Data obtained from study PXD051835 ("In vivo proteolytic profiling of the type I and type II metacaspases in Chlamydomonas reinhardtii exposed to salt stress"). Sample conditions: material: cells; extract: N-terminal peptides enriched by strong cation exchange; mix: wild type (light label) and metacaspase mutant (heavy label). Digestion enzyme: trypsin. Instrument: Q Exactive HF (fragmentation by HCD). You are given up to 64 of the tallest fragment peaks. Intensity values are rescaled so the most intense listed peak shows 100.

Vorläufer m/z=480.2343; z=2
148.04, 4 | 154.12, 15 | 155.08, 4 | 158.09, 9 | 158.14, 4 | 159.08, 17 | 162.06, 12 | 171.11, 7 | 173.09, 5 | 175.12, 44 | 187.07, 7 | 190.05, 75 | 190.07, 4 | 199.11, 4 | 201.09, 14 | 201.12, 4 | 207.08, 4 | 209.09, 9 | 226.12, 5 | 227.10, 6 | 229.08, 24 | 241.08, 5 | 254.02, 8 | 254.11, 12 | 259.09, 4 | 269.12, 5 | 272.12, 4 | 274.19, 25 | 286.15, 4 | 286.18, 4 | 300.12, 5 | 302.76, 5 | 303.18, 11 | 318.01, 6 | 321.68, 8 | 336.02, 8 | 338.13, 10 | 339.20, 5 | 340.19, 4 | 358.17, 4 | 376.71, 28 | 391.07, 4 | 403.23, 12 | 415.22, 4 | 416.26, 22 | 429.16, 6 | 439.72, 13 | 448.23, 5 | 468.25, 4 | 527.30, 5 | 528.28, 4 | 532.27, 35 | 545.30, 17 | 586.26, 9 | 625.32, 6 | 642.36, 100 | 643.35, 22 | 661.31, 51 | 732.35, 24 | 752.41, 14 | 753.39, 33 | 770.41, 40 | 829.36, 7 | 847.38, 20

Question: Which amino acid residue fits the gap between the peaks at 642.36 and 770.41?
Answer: For a gap of 128.05, the match is glutamine (Q), with residue mass 128.06.

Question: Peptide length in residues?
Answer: A total of 7 residues.

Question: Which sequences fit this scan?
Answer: (+42.01)-M(+15.99)QPELQR 0.99

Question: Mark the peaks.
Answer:
y(1)-NH3: 158.09
a(1): 162.06
y(1): 175.12
b(1): 190.05
internal PE-CO: 199.11
internal PE-H2O: 209.09
internal QP: 226.12
internal PE: 227.10
b(2)-CH4SO: 254.11
y(2)-NH3: 286.15
y(2): 303.18
y(5)^2: 321.68
internal PEL: 340.19
y(6)-H2O^2: 376.71
y(3): 416.26
precursor-CH4SO^2: 448.23
internal QPEL: 468.25
y(4)-H2O: 527.30
y(4)-NH3: 528.28
y(4): 545.30
y(5)-NH3: 625.32
y(5): 642.36
y(6)-H2O: 752.41
y(6)-NH3: 753.39
y(6): 770.41

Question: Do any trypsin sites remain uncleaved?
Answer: Zero.

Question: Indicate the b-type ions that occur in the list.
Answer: b1.

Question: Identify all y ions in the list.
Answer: y1, y2, y3, y4, y5 and y6.